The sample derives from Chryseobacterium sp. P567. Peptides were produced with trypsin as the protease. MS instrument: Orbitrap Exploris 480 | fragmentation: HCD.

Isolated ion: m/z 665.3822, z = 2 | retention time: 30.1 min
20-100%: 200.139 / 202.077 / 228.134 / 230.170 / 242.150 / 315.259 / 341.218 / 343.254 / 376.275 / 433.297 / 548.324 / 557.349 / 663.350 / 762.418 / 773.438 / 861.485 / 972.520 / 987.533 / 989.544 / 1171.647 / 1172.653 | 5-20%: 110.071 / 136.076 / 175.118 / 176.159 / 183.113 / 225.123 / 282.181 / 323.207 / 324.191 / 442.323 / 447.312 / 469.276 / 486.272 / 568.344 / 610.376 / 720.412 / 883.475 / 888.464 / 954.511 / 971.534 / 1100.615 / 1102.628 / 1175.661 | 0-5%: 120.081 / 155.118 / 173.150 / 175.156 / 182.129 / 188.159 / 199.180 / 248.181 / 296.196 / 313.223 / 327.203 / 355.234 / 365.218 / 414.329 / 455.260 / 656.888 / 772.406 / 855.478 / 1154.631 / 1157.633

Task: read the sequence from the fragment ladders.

For precursor m/z 665.3822 and charge 2+: neutral mass 1328.750 Da.

y series, reading in from the C-terminus, initial value water plus a proton (19.018):
y1 376.275: +357.257 = K(+229.16)
y2 433.297: +57.022 = G
y3 548.324: +115.027 = D
y4 663.350: +115.026 = D
y5 762.418: +99.068 = V
y6 861.485: +99.067 = V
y7 989.544: +128.059 = Q
y8 1102.628: +113.084 = L/I
Last y -> MH+ (whole peptide): 227.13 = a gap that may be A + R, or L/I + N, or Q + V (this step gives no order)

b series, read from the N-terminus, starting from a proton (1.007):
b2 228.134: +227.127 = a gap that may be A + R, or L/I + N, or Q + V (this step gives no order)
b3 341.218: +113.084 = L/I
b4 469.276: +128.058 = Q
b5 568.344: +99.068 = V

Putting the steps together: {227.127}LQVVDDGK(tmt). This is not a full sequence. L is written for L/I.

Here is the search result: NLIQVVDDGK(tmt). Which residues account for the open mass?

NL weighs 227.127, for the gap of 227.127.
Calculated mass 1328.750 Da; observed 1328.750 Da.

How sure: secure
Peak labels:
200.139,a2
228.134,b2
230.170,intact tag
242.150,int. IQ
313.223,a3
323.207,b3-18
324.191,b3-17
327.203,int. QVV
341.218,b3
355.234,int. LIQ
376.275,y1
433.297,y2
469.276,b4
486.272,y7-18^2
548.324,y3
568.344,b5
663.350,y4
762.418,y5
861.485,y6
971.534,y7-18
972.520,y7-17
989.544,y7
1102.628,y8